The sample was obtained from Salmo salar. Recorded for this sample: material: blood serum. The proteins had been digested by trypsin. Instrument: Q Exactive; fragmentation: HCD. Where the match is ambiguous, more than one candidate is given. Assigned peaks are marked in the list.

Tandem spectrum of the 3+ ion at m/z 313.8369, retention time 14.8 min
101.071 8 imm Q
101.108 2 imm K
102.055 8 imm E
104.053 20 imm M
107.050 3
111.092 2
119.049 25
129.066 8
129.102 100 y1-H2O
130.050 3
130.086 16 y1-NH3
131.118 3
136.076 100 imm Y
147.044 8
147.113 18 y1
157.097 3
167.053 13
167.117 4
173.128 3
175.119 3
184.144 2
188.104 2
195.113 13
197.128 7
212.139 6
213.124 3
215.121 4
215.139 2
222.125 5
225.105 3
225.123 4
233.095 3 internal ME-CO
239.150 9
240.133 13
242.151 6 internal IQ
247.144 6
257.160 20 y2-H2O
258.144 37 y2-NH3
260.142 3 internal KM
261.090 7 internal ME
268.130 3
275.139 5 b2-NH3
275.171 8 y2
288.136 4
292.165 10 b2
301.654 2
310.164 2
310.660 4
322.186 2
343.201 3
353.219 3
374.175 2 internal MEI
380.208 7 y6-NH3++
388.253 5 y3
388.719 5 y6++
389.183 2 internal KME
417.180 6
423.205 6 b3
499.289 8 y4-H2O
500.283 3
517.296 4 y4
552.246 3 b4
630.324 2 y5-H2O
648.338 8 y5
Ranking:
1. YKMEIQK - 99%
Mods: none; Molecular formula: C42H70N10O12S; Calculated mass: 938.4895 Da; Precursor mass error: -0.7 ppm; Protein match: Complement C3 (LOC106569365, A0A1S3LZ12); Position in protein: 1550-1556; Taxon: Salmo salar